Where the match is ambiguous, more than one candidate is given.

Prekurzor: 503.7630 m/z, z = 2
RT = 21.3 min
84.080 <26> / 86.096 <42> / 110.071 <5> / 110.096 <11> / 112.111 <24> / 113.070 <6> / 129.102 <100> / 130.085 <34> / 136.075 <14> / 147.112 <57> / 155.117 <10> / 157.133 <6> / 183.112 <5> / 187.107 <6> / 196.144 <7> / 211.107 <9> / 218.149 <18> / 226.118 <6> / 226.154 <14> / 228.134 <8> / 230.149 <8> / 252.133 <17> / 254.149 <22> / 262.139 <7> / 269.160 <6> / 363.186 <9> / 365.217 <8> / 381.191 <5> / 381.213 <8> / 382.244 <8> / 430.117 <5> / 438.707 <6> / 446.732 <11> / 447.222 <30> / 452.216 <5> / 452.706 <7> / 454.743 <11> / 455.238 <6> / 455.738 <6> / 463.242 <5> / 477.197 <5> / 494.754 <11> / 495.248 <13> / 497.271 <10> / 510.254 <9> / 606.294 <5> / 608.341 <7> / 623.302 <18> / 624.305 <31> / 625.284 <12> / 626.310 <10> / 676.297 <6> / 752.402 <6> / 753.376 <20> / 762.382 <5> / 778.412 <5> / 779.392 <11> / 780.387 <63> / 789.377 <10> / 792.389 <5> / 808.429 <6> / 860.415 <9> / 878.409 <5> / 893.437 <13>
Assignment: none found
Observed mass: 1005.511 Da

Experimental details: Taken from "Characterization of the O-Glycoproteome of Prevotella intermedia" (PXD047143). The sample was sourced from Prevotella intermedia ATCC 25611 = DSM 20706. Sample conditions: strain: ATCC 25611. Digestion of the proteins employed trypsin. Instrument of acquisition: Orbitrap Fusion Lumos.